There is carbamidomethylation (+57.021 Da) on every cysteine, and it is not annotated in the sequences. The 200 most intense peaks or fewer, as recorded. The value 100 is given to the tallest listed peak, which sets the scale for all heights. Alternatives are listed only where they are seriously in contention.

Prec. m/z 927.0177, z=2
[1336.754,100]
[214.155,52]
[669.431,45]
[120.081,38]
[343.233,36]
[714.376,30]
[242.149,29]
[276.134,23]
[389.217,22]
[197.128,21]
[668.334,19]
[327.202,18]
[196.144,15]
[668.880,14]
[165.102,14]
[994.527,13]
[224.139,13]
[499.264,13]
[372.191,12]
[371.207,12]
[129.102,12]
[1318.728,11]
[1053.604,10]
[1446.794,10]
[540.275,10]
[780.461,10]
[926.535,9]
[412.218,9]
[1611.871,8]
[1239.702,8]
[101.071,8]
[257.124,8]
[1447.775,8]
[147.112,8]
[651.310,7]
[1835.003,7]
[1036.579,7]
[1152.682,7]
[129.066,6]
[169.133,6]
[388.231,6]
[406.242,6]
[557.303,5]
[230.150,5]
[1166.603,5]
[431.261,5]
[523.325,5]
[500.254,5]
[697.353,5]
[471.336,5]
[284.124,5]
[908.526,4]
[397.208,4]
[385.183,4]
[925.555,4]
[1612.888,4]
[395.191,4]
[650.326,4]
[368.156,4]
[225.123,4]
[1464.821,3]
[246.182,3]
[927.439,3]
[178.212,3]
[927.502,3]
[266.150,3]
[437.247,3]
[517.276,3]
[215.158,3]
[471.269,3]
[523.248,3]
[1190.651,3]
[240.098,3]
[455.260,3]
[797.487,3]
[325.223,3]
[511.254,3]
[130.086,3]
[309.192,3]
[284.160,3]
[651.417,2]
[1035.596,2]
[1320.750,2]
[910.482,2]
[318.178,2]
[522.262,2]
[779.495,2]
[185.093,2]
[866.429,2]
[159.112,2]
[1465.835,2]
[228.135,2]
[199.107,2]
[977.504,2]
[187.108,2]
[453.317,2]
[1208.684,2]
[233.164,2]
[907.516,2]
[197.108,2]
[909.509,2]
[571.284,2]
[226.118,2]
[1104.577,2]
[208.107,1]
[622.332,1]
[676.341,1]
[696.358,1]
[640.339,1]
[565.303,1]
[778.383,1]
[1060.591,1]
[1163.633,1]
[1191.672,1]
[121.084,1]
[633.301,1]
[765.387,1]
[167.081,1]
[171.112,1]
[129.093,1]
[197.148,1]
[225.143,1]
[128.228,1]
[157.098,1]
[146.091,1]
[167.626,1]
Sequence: QIFQPSVQQQPTKPVK
Probability: 99%
Also possible: nothing close
Mods: none
Chemical formula: C84H137N23O24
Calculated mass: 1852.0207 Da
Precursor mass error: +0.1 ppm
Explained intensity: 74%
Measured neutral mass: 1852.021 Da
Residues whose order the peaks leave open: Q1-I2, P11-K13
Peak assignments: a1 at 101.071, imm(F) at 120.081, imm(F) isotope at 121.084, y1-H2O at 129.102, y1-NH3 at 130.086, y1 at 147.112, internal PS-CO at 157.098, internal SV-CO at 159.112, internal PS-H2O at 167.081, internal PV-CO at 169.133, internal PT-CO at 171.112, internal PS at 185.093, internal SV at 187.108, internal PV at 197.128, internal PT at 199.107, a2 at 214.155, a2 isotope at 215.158, b2-H2O at 224.139, b2-NH3 at 225.123, b2-H2O isotope at 225.143, internal QP at 226.118, internal VQ at 228.135, internal TK at 230.150, b2 at 242.149, y2 at 246.182, internal QQ at 257.124, internal PSV-H2O at 266.150, internal FQ at 276.134, internal PSV at 284.160, internal PTK-H2O at 309.192, y3-H2O at 325.223, internal PTK at 327.202, y3 at 343.233, b3-H2O at 371.207, b3-NH3 at 372.191, internal QQQ at 385.183, b3 at 389.217, internal QPSV at 412.218, y4-H2O at 453.317, internal QPTK at 455.260, b4-H2O at 499.264, b4-NH3 at 500.254, b4 at 517.276, internal PTKPV at 523.325, internal PSVQQ at 540.275, y6-H2O at 651.417, internal PSVQQQ at 668.334, y12++ at 668.880, y6 at 669.431, y7-NH3 at 780.461, y7 at 797.487, y8-NH3 at 908.526, b8-H2O at 910.482, y9-H2O at 1035.596, y9-NH3 at 1036.579, y9 at 1053.604, y10 at 1152.682, b10-H2O at 1166.603, y11 at 1239.702, y12 at 1336.754, y13-H2O at 1446.794, y13-NH3 at 1447.775, y13 at 1464.821, y13 isotope at 1465.835, y14 at 1611.871, y14 isotope at 1612.888

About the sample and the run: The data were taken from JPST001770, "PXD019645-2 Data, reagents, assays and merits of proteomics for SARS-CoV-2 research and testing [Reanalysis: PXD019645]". For digestion, trypsin was used. Instrument: Orbitrap Fusion Lumos.